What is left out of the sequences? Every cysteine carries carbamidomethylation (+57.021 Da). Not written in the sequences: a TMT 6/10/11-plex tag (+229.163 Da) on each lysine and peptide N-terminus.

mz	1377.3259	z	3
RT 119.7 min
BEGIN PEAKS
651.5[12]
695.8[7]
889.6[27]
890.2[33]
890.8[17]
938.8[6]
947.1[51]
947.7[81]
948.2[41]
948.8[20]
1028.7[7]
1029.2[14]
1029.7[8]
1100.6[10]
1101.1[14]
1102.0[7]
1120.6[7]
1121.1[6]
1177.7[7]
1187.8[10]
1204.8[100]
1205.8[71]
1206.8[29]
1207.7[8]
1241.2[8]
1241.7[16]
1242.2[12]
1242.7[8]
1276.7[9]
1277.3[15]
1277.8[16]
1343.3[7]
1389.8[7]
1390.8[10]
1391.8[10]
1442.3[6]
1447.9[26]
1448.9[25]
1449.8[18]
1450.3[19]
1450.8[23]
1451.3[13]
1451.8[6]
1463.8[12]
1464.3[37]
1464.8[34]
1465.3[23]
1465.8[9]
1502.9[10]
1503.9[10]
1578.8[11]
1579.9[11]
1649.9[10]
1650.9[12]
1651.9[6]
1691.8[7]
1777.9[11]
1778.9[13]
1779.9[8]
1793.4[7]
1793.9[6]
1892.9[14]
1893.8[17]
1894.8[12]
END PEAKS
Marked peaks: 651.5: y4, 1204.8: y9, 1390.8: y10 +W, 1447.9: y11 +G, 1578.8: y12 +M, 1649.9: y13 +A, 1389.8: b9, 1502.9: b10 +I, 1892.9: b13 +CDD, 947.1: b13^2, 1028.7: b14^2 +Y, 1120.6: b16^2 +PS, 1241.2: b18^2 +LQ, 1276.7: b19^2 +A, 1463.8: b22^2 +MGW, 1187.8: y9-NH3, 889.6: b12^2 or y14^2, 1777.9: y14 or b12, 1205.8: y9 13C, 1391.8: y10 13C, 1448.9: y11 13C, 1503.9: b10 13C, 1579.9: y12 13C, 1650.9: y13 13C, 1893.8: b13 13C
Proposed peptide: ENFIGRQWEICDDYPSLQAMGWPNNEVGSMK 90%
Formula: C176[13C]8H275N45[15N]2O55S3; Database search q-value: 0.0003; Protein's organism: Bos taurus; Neutral mass: 4128.956 Da; Order taken from the database: E1-E9, C11-D13, P15-S16, L17-Q18, P23-V27, G28-K31

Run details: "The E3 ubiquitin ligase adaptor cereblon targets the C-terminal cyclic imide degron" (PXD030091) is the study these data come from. The study's record names Homo sapiens and Bos taurus. Sample conditions: material: eye lens; extract: tryptic peptides, high-pH reversed-phase fraction; fraction: 4. The enzyme used for digestion was trypsin. The peptide ions were fragmented by CID; the mass spectrometer was Orbitrap Fusion Lumos. The fragment scans are low resolution (about ±0.5 m/z).